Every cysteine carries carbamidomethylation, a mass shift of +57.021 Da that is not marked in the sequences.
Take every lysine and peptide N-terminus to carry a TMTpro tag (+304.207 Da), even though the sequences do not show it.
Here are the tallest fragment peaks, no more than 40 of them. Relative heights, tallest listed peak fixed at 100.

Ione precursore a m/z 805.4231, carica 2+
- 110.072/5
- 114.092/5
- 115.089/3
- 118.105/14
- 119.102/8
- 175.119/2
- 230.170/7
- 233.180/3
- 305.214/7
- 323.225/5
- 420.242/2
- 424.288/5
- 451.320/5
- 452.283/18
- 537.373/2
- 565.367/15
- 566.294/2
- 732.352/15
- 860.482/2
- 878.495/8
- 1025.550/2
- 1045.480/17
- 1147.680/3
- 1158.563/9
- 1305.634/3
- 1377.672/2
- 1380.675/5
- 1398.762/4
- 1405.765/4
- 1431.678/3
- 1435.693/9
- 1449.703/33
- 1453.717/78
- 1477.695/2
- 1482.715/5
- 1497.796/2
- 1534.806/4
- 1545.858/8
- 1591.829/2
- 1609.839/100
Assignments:
  732.352 y6
  1045.480 y9 +PSE
  1158.563 y10 +L
  452.283 b1 +F
  565.367 b2 +L
  878.495 b5 +PSE
  1147.680 b7 +LR
  1405.765 b9 +EE
  1534.806 b10 +E
  860.482 b5-H2O
  424.288 a1
  537.373 a2
  1609.839 p
  305.214 tag ion
Proposed sequence: FLPSELREEEG
Confidence: very strong
Next best: -
Formula: C65[13C]7H113N15[15N]2O24 | Calculated monoisotopic mass: 1608.8320 Da | Mass error: -0.2 ppm | Backbone bonds with an ion: 6 of 10 | Protein: Talin-2 isoform X1 (TLN2, A0A9F2NHH7) | Precursor neutral mass: 1608.832 Da

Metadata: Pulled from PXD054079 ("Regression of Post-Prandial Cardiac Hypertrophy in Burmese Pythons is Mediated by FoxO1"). Origin (species): Python bivittatus. Experimental condition: material: heart ventricle tissue; mixed: pooled feeding timepoints (TMT multiplex). The peptides result from digestion with trypsin. Source instrument: Q Exactive HF-X. Processing: isotope clusters collapsed and converted to charge 1; other peaks left as measured.